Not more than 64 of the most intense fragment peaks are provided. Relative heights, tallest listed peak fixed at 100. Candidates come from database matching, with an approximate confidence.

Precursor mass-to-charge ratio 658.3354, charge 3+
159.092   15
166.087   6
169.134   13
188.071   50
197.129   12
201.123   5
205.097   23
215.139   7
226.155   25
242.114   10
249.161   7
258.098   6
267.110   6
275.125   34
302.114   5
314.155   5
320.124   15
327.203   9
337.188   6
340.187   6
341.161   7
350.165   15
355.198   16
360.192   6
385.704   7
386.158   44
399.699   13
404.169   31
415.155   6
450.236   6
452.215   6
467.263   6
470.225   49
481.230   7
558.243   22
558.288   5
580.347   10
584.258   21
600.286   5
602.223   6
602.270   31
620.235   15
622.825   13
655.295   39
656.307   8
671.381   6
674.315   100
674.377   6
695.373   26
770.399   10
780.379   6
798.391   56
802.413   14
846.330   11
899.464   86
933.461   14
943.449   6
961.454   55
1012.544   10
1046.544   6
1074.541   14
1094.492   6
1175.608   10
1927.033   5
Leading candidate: HHEPTPVYIPKPGSLDW
Est. probability: 99%
Modifications: none
Formula: C93H133N23O25
Intensity explained: 75%
Bonds covered: 11 of 16
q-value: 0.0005
Species: Caenorhabditis elegans
Neutral mass: 1971.984 Da
Ions assigned: W immonium (159.09); internal PV-CO (169.13); internal PV (197.13); internal SL (201.12); y1 (205.10); internal PK (226.16); internal PGS (242.11); internal HE (267.11); b2 (275.13); y2-H2O (302.11); y2 (320.12); b6-H2O(2+) (341.16); b6(2+) (350.17); internal PGSL (355.20); internal PVY (360.19); b3-H2O (386.16); b7(2+) (399.70); b3 (404.17); y8(2+) (450.24); internal PKPGS (467.26); internal PGSLD (470.23); b8(2+) (481.23); internal PKPGSL (580.35); b5-H2O (584.26); b5 (602.27); y6-H2O (656.31); internal PTPVYI (671.38); y6 (674.32); a7 (770.40); b7-H2O (780.38); b7 (798.39); y7 (802.41); y8 (899.46); a8 (933.46); b8-H2O (943.45); b8 (961.45); y9 (1012.54); a9 (1046.54); b9 (1074.54); y10 (1175.61)

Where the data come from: Organism of origin: Caenorhabditis elegans. Sample conditions: strain: syp-4::ha(ie29); gfp::cosa-1(meIs8); genotype: HA-tagged SYP-4, GFP-tagged COSA-1; material: meiotic nuclei from germline; time: young adult (48 hours after L1); medium: peptone-enriched nematode growth medium with E. coli OP50; treatment: bait: anti-HA antibody (SYP-4::HA); extract: anti-HA immunoprecipitation, in-gel digestion. Proteins were cut into peptides with chymotrypsin.